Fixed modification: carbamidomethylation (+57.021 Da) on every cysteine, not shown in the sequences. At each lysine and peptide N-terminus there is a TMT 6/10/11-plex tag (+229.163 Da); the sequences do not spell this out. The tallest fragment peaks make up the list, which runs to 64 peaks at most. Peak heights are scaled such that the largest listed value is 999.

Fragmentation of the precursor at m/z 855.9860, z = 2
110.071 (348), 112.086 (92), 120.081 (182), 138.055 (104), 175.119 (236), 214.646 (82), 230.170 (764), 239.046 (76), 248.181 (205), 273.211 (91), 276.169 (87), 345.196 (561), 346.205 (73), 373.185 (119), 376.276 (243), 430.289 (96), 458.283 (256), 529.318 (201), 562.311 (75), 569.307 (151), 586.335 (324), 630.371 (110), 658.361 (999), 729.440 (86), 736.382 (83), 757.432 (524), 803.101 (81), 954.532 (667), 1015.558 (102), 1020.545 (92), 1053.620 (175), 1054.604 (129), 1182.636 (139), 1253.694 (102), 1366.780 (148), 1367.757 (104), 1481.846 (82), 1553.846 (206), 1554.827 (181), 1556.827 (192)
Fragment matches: 112.09 immonium R-NH3, 175.12 y1, 230.17 tag ion, 276.17 y2, 345.20 b1, 373.19 y3-NH3, 430.29 a2, 458.28 b2, 529.32 b3, 569.31 y5-NH3, 586.34 y5, 630.37 a4, 658.36 b4, 729.44 a5, 757.43 b5, 954.53 y9, 1053.62 y10, 1182.64 y11, 1253.69 y12, 1366.78 y13
Plausible peptides:
- DLAEVPASIPVNTR (99%)
Molecular formula: C72[13C]4H128N19[15N]O24; Mass error: +3.5 ppm; Backbone bonds with an ion: 8 of 13; Protein: Leucine-rich repeat-containing protein 4B (LRRC4B, Q9NT99); Species: Homo sapiens

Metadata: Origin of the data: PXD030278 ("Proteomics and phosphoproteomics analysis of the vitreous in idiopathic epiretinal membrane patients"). Source species: Homo sapiens. The study characterizes the vitreous proteome and phosphoproteome of patients with idiopathic epiretinal membrane, compared with patients with idiopathic macular hole as controls, to find fibrosis-related biomarkers and therapeutic targets. Samples were TMT-labelled and pooled, with parallel reaction monitoring used for verification. Proteins were digested with trypsin. Acquisition details: instrument Orbitrap Exploris 480, fragmentation HCD.